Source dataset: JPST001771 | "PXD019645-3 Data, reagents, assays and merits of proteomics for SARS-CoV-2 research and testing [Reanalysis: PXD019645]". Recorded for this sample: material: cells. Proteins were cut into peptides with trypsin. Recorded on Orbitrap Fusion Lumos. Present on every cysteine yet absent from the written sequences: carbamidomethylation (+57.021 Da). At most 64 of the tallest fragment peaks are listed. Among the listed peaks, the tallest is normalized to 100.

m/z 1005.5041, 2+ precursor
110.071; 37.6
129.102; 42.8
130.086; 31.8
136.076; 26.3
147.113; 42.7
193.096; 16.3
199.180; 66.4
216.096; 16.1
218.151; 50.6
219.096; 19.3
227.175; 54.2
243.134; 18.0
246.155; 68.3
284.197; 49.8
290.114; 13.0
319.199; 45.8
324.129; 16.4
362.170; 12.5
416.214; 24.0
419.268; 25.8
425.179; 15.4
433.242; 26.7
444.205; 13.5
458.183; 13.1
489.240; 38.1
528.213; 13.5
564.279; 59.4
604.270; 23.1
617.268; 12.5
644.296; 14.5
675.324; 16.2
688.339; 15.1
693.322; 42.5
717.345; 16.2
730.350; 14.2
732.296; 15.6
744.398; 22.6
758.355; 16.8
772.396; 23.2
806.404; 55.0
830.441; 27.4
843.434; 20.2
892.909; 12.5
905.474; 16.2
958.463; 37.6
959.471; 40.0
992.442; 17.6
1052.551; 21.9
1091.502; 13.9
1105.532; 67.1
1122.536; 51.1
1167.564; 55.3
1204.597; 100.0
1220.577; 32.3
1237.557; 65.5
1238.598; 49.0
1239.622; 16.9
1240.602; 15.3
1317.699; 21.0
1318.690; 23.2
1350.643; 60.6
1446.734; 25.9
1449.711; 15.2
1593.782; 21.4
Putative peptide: LLGYSTHADFVLEMNTAK (prob. 99%)
Modified residues: none; Cleavages seen: 14 of 17; Precursor neutral mass: 2008.994 Da
Annotation:
110.071; 37.6 (immonium H)
129.102; 42.8 (y1-H2O)
130.086; 31.8 (y1-NH3)
136.076; 26.3 (immonium Y)
147.113; 42.7 (y1)
193.096; 16.3 (?)
199.180; 66.4 (a2)
216.096; 16.1 (int NT)
218.151; 50.6 (y2)
219.096; 19.3 (?)
227.175; 54.2 (b2)
243.134; 18.0 (int LE)
246.155; 68.3 (?)
284.197; 49.8 (b3)
290.114; 13.0 (?)
319.199; 45.8 (y3)
324.129; 16.4 (int HAD)
362.170; 12.5 (int DFV)
416.214; 24.0 (y4-NH3)
419.268; 25.8 (?)
425.179; 15.4 (int THAD)
433.242; 26.7 (y4)
444.205; 13.5 (?)
458.183; 13.1 (?)
489.240; 38.1 (?)
528.213; 13.5 (?)
564.279; 59.4 (y5)
604.270; 23.1 (?)
617.268; 12.5 (?)
644.296; 14.5 (?)
675.324; 16.2 (?)
688.339; 15.1 (y12++)
693.322; 42.5 (y6)
717.345; 16.2 (?)
730.350; 14.2 (y13-NH3++)
732.296; 15.6 (?)
744.398; 22.6 (a7)
758.355; 16.8 (?)
772.396; 23.2 (b7)
806.404; 55.0 (y7)
830.441; 27.4 (?)
843.434; 20.2 (b8)
892.909; 12.5 (?)
905.474; 16.2 (y8)
958.463; 37.6 (b9)
959.471; 40.0 (b9 M+1)
992.442; 17.6 (?)
1052.551; 21.9 (y9)
1091.502; 13.9 (?)
1105.532; 67.1 (b10)
1122.536; 51.1 (?)
1167.564; 55.3 (y10)
1204.597; 100.0 (b11)
1220.577; 32.3 (y11-H2O)
1237.557; 65.5 (?)
1238.598; 49.0 (y11)
1239.622; 16.9 (?)
1240.602; 15.3 (?)
1317.699; 21.0 (b12)
1318.690; 23.2 (?)
1350.643; 60.6 (?)
1446.734; 25.9 (b13)
1449.711; 15.2 (?)
1593.782; 21.4 (?)